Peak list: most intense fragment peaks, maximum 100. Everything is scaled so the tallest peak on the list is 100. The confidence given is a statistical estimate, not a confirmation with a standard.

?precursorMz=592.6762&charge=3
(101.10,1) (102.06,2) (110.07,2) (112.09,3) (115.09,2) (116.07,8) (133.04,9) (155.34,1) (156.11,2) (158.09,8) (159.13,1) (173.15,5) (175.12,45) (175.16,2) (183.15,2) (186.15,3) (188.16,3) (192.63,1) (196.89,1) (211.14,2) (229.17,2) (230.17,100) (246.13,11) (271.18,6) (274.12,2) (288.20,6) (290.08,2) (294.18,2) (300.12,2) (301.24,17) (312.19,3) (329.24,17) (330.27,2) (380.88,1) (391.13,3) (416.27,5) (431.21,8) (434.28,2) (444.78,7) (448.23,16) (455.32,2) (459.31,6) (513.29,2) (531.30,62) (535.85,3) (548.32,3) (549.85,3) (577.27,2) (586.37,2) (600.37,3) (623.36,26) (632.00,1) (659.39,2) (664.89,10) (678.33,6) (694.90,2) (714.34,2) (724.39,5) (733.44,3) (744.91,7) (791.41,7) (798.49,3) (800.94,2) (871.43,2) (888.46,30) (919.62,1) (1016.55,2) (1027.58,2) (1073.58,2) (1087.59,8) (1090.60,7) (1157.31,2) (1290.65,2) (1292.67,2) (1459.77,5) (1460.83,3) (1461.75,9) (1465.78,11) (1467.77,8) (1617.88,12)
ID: [+229.1629]-VSDK[+229.1629]PLTEC[+57.0215]IR, probability 99%
Formula: C71[13C]8H136N18[15N]2O23S
Calculated mass: 1775.0017 Da
Matched intensity: 75%
Bonds covered: 10 of 10
From protein: Adenosine kinase (ADK, P55263)
Protein's organism: Homo sapiens
Specificity: one end was not made by the enzyme
Matched peaks: imm E = 102.06, imm R-NH3 = 112.09, imm C(cam) = 133.04, y1-NH3 = 158.09, y1 = 175.12, int. PL-CO = 183.15, int. PL = 211.14, intact tag = 230.17, int. C[+57.0215]I-CO = 246.13, y2-NH3 = 271.18, int. C[+57.0215]I = 274.12, y2 = 288.20, int. EC[+57.0215] = 290.08, int. PLT-H2O = 294.18, a1 = 301.24, int. PLT = 312.19, b1 = 329.24, int. TEC[+57.0215] = 391.13, b2 = 416.27, y3-NH3 = 431.21, b4++ = 444.78, y3 = 448.23, int. K[+229.1629]P = 455.32, b3-H2O = 513.29, b3 = 531.30, b6++ = 549.85, y4 = 577.27, b7++ = 600.37, y8++ = 623.36, b8++ = 664.89, y5 = 678.33, y10++ = 724.39, b9++ = 744.91, y6 = 791.41, y7-NH3 = 871.43, y7 = 888.46

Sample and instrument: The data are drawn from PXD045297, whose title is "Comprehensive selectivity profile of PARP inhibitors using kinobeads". Material from Homo sapiens was analysed. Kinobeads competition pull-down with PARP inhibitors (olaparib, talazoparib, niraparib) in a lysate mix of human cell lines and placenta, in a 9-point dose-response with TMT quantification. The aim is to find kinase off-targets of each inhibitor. Lysate mix (HEK293, K-562, placenta, HepG2) incubated with kinobeads and inhibitor dose series (30 uM start, 5-fold dilution); TMT labelled, no offline fractionation, Orbitrap LC-MS/MS. Experimental condition: material: lysate mix of HEK293, K-562, HepG2 cells and placenta; method: kinobeads pull-down, TMT labelled. Digest: trypsin.